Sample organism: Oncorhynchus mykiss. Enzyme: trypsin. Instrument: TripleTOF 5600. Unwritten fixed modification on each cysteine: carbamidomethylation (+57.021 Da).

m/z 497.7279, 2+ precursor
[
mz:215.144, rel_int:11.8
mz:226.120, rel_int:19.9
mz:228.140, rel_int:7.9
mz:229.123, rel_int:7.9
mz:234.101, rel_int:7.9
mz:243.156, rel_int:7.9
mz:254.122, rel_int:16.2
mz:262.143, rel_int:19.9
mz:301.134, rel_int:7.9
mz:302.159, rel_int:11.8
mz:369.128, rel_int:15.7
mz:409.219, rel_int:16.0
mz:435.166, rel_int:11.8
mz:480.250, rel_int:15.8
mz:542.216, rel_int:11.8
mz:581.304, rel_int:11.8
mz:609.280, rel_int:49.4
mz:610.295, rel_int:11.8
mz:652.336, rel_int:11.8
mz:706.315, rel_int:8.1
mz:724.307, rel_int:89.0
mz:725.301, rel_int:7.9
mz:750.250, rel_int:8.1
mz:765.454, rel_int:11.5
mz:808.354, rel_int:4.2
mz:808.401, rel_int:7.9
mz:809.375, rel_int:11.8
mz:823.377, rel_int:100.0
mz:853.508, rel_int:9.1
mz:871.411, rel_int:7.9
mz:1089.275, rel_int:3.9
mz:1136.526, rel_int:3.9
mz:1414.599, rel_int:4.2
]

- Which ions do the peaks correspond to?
  y2 +DK at 262.143; y4 +AF at 480.250; y5 +E at 609.280; y6 +D at 724.307; y7 +V at 823.377; y6-H2O at 706.315

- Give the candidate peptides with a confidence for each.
  GNVDEAFDK (prob. 0.99)